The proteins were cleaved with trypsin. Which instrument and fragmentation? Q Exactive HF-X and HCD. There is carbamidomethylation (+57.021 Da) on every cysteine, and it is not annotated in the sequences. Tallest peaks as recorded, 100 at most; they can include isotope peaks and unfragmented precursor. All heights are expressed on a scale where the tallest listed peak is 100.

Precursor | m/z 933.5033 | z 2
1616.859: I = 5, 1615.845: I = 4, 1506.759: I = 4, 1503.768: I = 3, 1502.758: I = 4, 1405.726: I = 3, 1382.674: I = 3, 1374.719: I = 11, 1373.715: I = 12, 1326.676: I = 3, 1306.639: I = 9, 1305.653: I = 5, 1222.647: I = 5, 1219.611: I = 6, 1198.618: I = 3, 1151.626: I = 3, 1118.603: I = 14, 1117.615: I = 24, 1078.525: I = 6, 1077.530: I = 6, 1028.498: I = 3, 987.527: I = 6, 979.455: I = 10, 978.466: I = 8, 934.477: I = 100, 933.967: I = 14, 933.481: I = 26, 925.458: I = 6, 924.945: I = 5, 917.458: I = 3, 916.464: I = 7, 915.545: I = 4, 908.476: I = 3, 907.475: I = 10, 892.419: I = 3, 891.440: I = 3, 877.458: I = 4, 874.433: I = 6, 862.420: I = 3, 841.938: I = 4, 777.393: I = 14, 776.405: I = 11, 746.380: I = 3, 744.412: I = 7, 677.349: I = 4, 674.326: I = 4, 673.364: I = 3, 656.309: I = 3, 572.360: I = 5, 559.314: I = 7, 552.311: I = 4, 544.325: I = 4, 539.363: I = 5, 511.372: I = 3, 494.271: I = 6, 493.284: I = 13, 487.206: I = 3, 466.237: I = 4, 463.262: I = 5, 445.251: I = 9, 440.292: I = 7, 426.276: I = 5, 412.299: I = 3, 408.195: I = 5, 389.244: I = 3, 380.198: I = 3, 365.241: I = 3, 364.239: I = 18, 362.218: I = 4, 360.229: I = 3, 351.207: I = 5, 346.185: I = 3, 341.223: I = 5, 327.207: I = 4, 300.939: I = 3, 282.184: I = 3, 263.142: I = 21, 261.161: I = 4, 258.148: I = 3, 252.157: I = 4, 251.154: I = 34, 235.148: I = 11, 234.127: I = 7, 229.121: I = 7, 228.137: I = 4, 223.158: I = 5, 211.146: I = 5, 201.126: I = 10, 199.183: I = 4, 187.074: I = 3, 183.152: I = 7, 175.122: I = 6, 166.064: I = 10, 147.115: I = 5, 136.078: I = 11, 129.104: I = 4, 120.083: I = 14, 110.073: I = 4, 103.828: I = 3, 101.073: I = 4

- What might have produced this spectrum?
  IHLEPYETIAFYIEK - 0.99

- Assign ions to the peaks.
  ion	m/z
b2	251.154
b3	364.239
imm. F	120.083
b4	493.284
y11	1373.715
imm. Y	136.078
y11 13C	1374.719
y1	147.115
y13 13C	1616.859
a2	223.158
imm. H	110.073
y13	1615.845
y1-H2O	129.104
b2 13C	252.157
y12	1502.758
y4	552.311
y12 13C	1503.768
b3 13C	365.241
y2-H2O	258.148
y3	389.244
HLE internal	380.198
Probably mixed in: VYVTVDLVSDPVDNGFK, 2+, precursor 933.98. Ions: b2 263.142, y3 351.207, b4 463.262, y7 776.405, y9 978.466, y10 1077.530, y12 1305.653